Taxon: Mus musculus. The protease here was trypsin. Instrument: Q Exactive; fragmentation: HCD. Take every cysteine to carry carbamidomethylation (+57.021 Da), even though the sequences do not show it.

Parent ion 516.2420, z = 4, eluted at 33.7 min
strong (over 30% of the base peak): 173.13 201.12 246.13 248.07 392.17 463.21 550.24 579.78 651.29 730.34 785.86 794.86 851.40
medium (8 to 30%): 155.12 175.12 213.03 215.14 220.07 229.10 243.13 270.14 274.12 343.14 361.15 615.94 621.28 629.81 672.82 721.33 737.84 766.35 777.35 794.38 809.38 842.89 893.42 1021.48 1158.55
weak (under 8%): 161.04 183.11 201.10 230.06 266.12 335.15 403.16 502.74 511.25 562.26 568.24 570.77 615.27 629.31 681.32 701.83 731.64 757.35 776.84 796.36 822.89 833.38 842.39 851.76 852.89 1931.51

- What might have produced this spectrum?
  ISCLEDSVHQK[GG]TSAGCR (almost certain)

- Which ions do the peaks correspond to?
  {"175.12": "y(1)", "335.15": "y(2)", "392.17": "y(3)", "463.21": "y(4)", "550.24": "y(5)", "651.29": "y(6)", "893.42": "y(7)", "1021.48": "y(8)", "511.25": "y(8)++", "1158.55": "y(9)", "579.78": "y(9)++", "629.31": "y(10)++", "672.82": "y(11)++", "730.34": "y(12)++", "794.86": "y(13)++", "851.40": "y(14)++", "621.28": "y(15)+++", "201.12": "b(2)", "361.15": "b(3)", "502.74": "y(8)-NH3++", "570.77": "y(9)-H2O++", "721.33": "y(12)-H2O++", "785.86": "y(13)-H2O++", "842.39": "y(14)-H2O++", "842.89": "y(14)-NH3++", "183.11": "b(2)-H2O", "343.14": "b(3)-H2O", "173.13": "a(2)", "215.14": "LE-CO internal", "220.07": "SC-CO internal", "230.06": "SC-H2O internal", "243.13": "LE internal", "246.13": "CL-CO internal", "248.07": "SC internal", "266.12": "HQ internal", "274.12": "CL internal", "403.16": "CLE internal"}

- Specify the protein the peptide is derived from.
  E3 ubiquitin-protein ligase RNF213 (Rnf213, E9Q555), residues 4125 to 4141.

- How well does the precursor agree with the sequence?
  Compared with the calculated m/z (516.2415), the error amounts to +1.0 ppm.

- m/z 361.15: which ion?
  It is b(3) at m/z 361.15: the first 3 residues (ISC), charge 1+.